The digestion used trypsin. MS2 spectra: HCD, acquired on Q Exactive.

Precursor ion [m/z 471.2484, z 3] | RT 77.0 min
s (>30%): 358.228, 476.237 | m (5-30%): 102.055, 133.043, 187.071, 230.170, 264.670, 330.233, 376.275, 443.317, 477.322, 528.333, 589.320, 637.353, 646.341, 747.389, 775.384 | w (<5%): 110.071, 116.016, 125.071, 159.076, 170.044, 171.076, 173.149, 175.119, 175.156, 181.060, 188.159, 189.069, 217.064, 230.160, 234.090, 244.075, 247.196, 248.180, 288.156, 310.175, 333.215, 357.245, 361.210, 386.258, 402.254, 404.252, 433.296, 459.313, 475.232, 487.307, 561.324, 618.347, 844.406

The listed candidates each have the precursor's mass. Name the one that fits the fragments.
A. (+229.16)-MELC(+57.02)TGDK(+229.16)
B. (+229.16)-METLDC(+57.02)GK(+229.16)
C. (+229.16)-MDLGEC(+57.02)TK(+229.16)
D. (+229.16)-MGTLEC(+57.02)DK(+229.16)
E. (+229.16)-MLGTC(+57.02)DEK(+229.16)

Option C: (+229.16)-MDLGEC(+57.02)TK(+229.16).

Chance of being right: 0.99
Assigned peaks: {"imm(E)": 102.055, "imm(C(cam))": 133.043, "y2-H2O^2+": 230.160, "cleaved tag": 230.170, "y3-H2O^2+": 310.175, "a1": 333.215, "b1": 361.210, "y1": 376.275, "y2-H2O": 459.313, "b2": 476.237, "y2": 477.322, "a3": 561.324, "b3": 589.320, "a4": 618.347, "y3": 637.353, "b4": 646.341, "a5": 747.389, "b5": 775.384}